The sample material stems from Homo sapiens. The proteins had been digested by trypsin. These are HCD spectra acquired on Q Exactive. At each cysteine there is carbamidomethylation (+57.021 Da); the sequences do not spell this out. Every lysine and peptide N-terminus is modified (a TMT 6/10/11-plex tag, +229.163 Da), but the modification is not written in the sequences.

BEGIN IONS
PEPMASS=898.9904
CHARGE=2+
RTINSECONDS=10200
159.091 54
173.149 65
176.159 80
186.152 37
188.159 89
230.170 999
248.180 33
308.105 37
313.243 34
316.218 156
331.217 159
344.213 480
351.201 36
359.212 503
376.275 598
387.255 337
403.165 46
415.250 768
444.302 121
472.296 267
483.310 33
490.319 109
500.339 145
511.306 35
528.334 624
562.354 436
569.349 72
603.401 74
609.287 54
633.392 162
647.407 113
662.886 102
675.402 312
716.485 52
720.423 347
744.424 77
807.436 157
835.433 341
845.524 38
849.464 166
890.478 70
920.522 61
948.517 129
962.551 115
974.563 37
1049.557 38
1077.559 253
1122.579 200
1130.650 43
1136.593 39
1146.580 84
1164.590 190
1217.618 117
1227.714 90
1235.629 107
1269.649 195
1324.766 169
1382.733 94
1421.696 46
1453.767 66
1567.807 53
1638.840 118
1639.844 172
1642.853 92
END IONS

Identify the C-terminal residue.
The residue is lysine (K).

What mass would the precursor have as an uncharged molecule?
1795.966 Da, the result of (m/z minus 1.00728) times 2.

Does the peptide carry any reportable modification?
No modification to report.

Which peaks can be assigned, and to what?
376.275 [y1 +K] | 562.354 [y2 +W] | 633.392 [y3 +A] | 720.423 [y4 +S] | 849.464 [y5 +E] | 962.551 [y6 +L] | 1122.579 [y7 +C] | 1269.649 [y8 +F] | 1382.733 [y9 +L] | 1453.767 [y10 +A] | 344.213 [b1 +N] | 415.250 [b2 +A] | 528.334 [b3 +L] | 675.402 [b4 +F] | 835.433 [b5 +C] | 948.517 [b6 +L] | 1077.559 [b7 +E] | 1164.590 [b8 +S] | 1235.629 [b9 +A] | 1421.696 [b10 +W] | 511.306 [b3-NH3] | 1146.580 [b8-H2O] | 1217.618 [b9-H2O] | 316.218 [a1] | 387.255 [a2] | 500.339 [a3] | 647.407 [a4] | 807.436 [a5] | 920.522 [a6] | 1049.557 [a7] | 1136.593 [a8] | 890.478 [prec-NH3²⁺] | 308.105 [int. FC] | 403.165 [int. CLE] | 159.091 [imm W] | 230.170 [intact tag]

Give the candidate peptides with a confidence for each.
NALFCLESAWK
Est. probability: 99%
Looks chimeric with: ELPPGVEELLNK, 2+, precursor 898.53. Ions: 472.296 [b2] | 490.319 [y2] | 569.349 [b3] | 603.401 [y3] | 716.485 [y4] | 845.524 [y5] | 1227.714 [y9] | 1324.766 [y10]